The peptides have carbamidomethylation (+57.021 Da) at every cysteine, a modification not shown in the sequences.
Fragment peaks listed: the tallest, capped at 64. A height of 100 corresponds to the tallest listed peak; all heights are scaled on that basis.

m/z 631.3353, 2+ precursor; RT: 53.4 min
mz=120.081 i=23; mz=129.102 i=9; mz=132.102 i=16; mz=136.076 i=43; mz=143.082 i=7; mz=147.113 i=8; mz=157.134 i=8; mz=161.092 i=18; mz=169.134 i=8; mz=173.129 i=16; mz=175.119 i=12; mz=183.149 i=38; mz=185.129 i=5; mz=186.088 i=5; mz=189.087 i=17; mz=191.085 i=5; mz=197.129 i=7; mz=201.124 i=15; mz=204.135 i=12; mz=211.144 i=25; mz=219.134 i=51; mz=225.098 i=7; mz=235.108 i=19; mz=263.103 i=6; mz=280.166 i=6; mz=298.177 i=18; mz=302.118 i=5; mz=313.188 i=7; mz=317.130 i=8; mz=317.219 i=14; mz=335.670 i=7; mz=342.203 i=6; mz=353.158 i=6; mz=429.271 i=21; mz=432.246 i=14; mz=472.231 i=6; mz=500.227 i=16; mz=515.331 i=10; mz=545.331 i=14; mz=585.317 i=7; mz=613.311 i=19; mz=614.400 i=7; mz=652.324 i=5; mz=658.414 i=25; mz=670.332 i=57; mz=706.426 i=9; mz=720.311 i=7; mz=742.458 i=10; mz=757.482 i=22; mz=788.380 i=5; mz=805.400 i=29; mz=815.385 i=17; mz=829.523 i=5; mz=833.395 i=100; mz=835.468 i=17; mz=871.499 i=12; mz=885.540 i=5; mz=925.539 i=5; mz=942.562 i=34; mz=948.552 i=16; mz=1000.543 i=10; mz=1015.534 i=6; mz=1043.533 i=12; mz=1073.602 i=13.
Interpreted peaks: 132.102: y1; 219.134: y2; 429.271: y4; 225.098: b2; 353.158: b3; 500.227: b4; 613.311: b5; 670.332: b6; 335.670: b6++; 833.395: b7; 1043.533: b9; 201.124: y2-H2O; 652.324: b6-H2O; 815.385: b7-H2O; 472.231: a4; 585.317: a5; 805.400: a7; 1015.534: a9; 183.149: internal PI-CO; 211.144: internal PI; 280.166: internal PIS-H2O; 298.177: internal PIS; 120.081: imm F; 136.076: imm Y
Best match: HSQFIGYPISL
Reliability: near certain
Molecular formula: C60H88N14O16; Calculated monoisotopic mass: 1260.6503 Da; Explained intensity: 55%; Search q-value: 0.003; Measured neutral mass: 1260.656 Da; Residues whose order the peaks leave open: H1-S2, P8-I9

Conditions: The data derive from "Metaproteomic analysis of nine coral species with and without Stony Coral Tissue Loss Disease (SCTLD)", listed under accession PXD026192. Conditions of this sample: organism: Meandrina meandrites; material: coral nubbin (tissue with skeleton). Protease: trypsin. The spectra were recorded on Orbitrap Fusion Lumos.